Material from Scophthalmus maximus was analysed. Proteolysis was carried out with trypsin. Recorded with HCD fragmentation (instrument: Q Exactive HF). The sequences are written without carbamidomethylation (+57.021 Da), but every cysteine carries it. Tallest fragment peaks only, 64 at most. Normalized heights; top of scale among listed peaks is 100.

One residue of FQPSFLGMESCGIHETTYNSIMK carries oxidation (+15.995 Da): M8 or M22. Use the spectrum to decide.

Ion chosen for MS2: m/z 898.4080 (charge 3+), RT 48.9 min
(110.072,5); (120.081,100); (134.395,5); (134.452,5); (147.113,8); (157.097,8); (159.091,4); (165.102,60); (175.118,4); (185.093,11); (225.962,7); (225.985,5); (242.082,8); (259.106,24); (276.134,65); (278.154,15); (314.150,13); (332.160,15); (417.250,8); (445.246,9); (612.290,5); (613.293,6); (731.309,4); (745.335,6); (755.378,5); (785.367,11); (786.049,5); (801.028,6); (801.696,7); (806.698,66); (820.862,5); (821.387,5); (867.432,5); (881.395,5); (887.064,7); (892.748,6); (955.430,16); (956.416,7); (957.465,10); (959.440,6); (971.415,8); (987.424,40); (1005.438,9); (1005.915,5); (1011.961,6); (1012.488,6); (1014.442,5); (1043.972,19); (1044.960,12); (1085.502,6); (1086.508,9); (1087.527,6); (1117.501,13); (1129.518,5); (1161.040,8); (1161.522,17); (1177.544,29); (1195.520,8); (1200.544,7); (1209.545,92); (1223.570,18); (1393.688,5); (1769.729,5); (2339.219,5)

It is on M8, making the peptide FQPSFLGM[Oxidation]ESCGIHETTYNSIMK. M8 accounts for y2 at 278.154, y8 at 957.465 and y10 at 1223.570, which M22 cannot do.

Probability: 99%
Peak annotations: 110.072: immonium H, 120.081: immonium F, 147.113: y1, 157.097: int. PS-CO, 185.093: int. PS, 259.106: b2-NH3, 276.134: b2, 278.154: y2, 314.150: int. PSF-H2O, 332.160: int. PSF, 445.246: int. PSFL, 612.290: y10^2, 755.378: y6, 806.698: y21^3, 820.862: y14^2, 955.430: y17-CH4SO^2, 957.465: y8, 987.424: y17^2, 1011.961: y18-CH4SO^2, 1043.972: y18^2, 1085.502: y19-CH4SO^2, 1086.508: y9, 1117.501: y19^2, 1177.544: y21-CH4SO^2, 1200.544: y21-H2O^2, 1209.545: y21^2, 1223.570: y10, 1393.688: y12